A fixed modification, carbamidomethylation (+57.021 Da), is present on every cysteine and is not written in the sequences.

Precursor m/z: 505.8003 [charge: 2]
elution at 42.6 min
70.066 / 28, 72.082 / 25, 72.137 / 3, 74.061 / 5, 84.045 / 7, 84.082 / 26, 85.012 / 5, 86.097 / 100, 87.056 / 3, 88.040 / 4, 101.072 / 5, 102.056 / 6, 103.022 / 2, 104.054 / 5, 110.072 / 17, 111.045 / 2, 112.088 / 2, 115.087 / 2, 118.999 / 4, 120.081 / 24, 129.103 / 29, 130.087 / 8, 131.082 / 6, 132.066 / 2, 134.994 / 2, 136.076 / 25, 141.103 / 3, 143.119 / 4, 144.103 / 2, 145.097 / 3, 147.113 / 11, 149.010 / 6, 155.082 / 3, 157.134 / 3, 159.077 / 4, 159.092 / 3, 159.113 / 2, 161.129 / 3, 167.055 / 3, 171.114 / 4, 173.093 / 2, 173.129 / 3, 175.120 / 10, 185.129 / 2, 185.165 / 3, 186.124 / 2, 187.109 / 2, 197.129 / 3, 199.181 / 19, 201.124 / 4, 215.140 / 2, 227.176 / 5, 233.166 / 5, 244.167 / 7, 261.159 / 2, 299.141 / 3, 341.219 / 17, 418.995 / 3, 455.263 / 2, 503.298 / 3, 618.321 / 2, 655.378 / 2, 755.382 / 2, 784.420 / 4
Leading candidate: ILESLNPPK
Estimated probability: 99%
Elemental formula: C46H79N11O14
Monoisotopic mass: 1009.5808 Da
Mass error: +5.2 ppm
Explained intensity: 54%
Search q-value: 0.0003
Protein: Ribonuclease G (rne, Q1PY04)
Measured neutral mass: 1009.586 Da
Fragment annotation: [(147.113, "y1"), (244.167, "y2"), (341.219, "y3"), (455.263, "y4"), (655.378, "y6"), (784.420, "y7"), (227.176, "b2"), (129.103, "y1-H2O"), (130.087, "y1-NH3"), (199.181, "a2"), (70.066, "imm. P"), (84.045, "imm. E-H2O"), (84.082, "imm. K-NH3"), (86.097, "imm. L/I"), (87.056, "imm. N"), (102.056, "imm. E")]

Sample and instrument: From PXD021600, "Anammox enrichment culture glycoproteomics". Species in the dataset: Candidatus Kuenenia stuttgartensis and Candidatus Brocadia sapporoensis. The sample: material: enrichment culture biomass. Cleaved with trypsin. For these measurements the instrument was Q Exactive and fragmentation was done by HCD.